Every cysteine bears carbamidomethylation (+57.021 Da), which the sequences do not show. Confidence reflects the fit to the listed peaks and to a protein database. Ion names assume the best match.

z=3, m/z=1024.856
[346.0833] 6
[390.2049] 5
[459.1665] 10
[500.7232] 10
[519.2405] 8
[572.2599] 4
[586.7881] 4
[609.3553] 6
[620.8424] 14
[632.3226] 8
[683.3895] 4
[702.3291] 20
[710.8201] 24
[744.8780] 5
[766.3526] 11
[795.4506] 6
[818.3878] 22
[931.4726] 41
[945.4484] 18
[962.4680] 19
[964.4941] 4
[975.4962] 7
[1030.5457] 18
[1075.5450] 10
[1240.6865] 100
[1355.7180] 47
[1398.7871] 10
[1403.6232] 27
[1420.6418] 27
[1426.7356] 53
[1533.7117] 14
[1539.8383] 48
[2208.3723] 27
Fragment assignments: 390.2049 y3+ | 519.2405 y4+ | 586.7881 b11-H2O++ | 620.8424 y11++ | 632.3226 y5+ | 710.8201 b13++ | 766.3526 b7+ | 818.3878 y7+ | 931.4726 y8+ | 945.4484 b9-NH3+ | 962.4680 b9+ | 1030.5457 y9+ | 1075.5450 b10+ | 1240.6865 y11+ | 1355.7180 y12+ | 1403.6232 b13-NH3+ | 1420.6418 b13+ | 1426.7356 y13+ | 1533.7117 b14+ | 1539.8383 y14+
Ranked matches:
1. QEVHTNGPVLDDDILADPLVIDAIENEK, probability 50%
2. QEVHTNGPVLDDDIIADPLVIDAIENEK, probability 50%
The I/L forms fit the peaks equally well.
Precursor neutral mass: 3071.546 Da

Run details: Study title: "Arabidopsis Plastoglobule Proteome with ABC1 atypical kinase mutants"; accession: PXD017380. Species of origin: Arabidopsis thaliana. The sample: strain: Col-0; time: 2.5 weeks growth; medium: soil, 16 hour photoperiod. The enzyme used for digestion was trypsin. The instrument was Q Exactive.